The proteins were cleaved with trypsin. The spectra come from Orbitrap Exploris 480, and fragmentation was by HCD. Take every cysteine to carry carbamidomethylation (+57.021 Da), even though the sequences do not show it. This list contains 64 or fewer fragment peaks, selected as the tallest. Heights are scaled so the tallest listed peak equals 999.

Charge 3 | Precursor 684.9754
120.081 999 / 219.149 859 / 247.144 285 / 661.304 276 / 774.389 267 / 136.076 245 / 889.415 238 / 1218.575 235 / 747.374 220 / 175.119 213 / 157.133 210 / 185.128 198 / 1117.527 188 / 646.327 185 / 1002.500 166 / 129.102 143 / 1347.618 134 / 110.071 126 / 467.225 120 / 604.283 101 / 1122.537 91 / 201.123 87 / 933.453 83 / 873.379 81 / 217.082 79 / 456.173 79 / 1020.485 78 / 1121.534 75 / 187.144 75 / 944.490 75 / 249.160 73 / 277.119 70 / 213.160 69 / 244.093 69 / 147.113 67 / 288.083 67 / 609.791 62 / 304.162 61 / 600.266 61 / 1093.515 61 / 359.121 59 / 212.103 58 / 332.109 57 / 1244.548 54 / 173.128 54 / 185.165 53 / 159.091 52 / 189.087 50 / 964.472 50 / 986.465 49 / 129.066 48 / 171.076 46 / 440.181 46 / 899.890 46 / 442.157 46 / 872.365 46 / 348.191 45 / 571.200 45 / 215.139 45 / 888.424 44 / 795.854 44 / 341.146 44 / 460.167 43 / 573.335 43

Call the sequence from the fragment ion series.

With a charge of 3+, the precursor at m/z 684.9754 amounts to 2051.904 Da as a neutral molecule.

Here is the y series, read from the C-terminus and starting from water plus a proton (19.018):
y1 175.119: +156.101 = R
y2 304.162: +129.043 = E
y3 467.225: +163.063 = Y
y4 604.283: +137.058 = H
y5 661.304: +57.021 = G
y6 774.389: +113.085 = L/I
y7 889.415: +115.026 = D
y8 1002.500: +113.085 = L/I
y9 1117.527: +115.027 = D
y10 1218.575: +101.048 = T
y11 1347.618: +129.043 = E
Mass difference, last y ion to MH+: 705.29 = a gap, left open

b ladder, starting at 1.007 for a proton, read from the N-terminus:
b2 247.144: +246.137 = a gap (could be F + V, in either order)
b3 348.191: +101.047 = T

Across the two ladders, b 348.191 to the complement of y 1347.618: 358.11 = a gap, left open

From these steps alone: {246.137}T{358.11}ETDLDLGHYER. Any L could be I.

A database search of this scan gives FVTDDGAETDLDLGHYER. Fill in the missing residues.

FV weighs 246.137, for the gap of 246.137.
DDGA weighs 358.112, for the gap of 358.11.
The whole peptide comes to 2051.907 Da, against 2051.904 measured.

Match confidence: confident
Peak annotations: y1 (175.119), y2 (304.162), y3 (467.225), y4 (604.283), y5 (661.304), y6 (774.389), y7 (889.415), y8 (1002.500), y9 (1117.527), y10 (1218.575), y10 2+ (609.791), y11 (1347.618), y14 2+ (795.854), b2 (247.144), b3 (348.191), a2 (219.149), internal-GA (129.066), internal-VT-CO (173.128), internal-TD-CO (189.087), internal-VT (201.123), internal-TD (217.082), internal-DGA (244.093), internal-DDG (288.083), internal-TDD (332.109), internal-DDGA (359.121), imm H (110.071), imm F (120.081), imm Y (136.076)